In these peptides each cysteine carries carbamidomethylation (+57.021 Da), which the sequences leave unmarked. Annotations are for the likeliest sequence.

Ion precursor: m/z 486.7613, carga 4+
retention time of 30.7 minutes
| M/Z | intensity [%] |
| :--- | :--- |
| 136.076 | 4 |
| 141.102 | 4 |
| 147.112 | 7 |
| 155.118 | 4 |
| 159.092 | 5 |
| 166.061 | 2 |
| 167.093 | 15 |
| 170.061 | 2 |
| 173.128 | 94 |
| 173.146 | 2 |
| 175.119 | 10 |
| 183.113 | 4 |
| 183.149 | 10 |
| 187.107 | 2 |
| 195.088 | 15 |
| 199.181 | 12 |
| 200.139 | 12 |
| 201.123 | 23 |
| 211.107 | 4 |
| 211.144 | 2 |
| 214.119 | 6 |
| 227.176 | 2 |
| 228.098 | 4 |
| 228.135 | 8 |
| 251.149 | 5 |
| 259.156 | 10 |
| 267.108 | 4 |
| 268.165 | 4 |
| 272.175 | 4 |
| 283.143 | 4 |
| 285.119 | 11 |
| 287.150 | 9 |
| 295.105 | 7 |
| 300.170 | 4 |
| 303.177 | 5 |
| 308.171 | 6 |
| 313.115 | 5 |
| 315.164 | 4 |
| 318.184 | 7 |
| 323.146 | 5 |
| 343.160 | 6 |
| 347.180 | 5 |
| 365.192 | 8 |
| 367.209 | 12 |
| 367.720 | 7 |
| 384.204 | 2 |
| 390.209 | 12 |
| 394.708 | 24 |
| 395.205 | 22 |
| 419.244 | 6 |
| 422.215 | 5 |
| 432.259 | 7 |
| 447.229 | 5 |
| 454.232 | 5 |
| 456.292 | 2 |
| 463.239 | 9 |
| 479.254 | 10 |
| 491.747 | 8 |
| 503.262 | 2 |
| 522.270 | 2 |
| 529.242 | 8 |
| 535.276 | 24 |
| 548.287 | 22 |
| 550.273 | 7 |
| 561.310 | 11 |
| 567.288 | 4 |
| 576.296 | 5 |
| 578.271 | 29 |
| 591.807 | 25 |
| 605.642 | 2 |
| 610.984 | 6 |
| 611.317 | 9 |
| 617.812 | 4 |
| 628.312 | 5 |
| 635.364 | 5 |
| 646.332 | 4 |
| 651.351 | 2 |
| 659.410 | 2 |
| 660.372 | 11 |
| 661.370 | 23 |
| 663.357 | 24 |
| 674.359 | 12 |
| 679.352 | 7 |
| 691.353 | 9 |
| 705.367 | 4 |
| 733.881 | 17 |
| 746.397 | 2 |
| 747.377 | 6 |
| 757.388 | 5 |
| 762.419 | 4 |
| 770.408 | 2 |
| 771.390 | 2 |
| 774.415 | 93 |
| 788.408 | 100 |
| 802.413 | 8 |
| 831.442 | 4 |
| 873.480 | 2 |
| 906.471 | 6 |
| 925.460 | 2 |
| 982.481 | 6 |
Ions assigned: 788.408 -> y8; 578.271 -> y6; 591.807 -> y12++; 535.276 -> y17+++; 394.708 -> y8++; 663.357 -> b7; 395.205 -> SLGH internal; 548.287 -> y11++; 733.881 -> y16++; 200.139 -> a2; 390.209 -> y4; 175.119 -> y1; 611.317 -> y19+++ 13C; 463.239 -> y9++; 691.353 -> y7; 365.192 -> NIH internal; 228.135 -> b2; 802.413 -> y17++; 491.747 -> y10++; 610.984 -> y19+++; 308.171 -> IHG internal; 982.481 -> y10; 635.364 -> a7; 454.232 -> y9-H2O++; 303.177 -> y3; 422.215 -> NIHG internal; 323.146 -> HGGA internal; 315.164 -> GAVS internal; 831.442 -> b9-H2O; 705.367 -> y15++; 211.107 -> b2-NH3; 646.332 -> b7-NH3; 762.419 -> b8; 268.165 -> PIG internal; 771.390 -> y8-NH3; 925.460 -> y9
Ranking:
#1 INIHGGAVSLGHPIGMSGAR (99%)
Elemental formula: C83H138N28O24S
Error: +0.1 ppm
Cleavages seen: 16 of 19
Organism: Psylliodes chrysocephalus
Neutral mass: 1943.016 Da

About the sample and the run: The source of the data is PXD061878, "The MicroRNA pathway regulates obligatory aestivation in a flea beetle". The origin of the sample is Psylliodes chrysocephalus. Sample conditions: material: whole body, adult females (pool of 4). The digesting enzyme was trypsin. MS2 spectra: HCD, acquired on Q Exactive.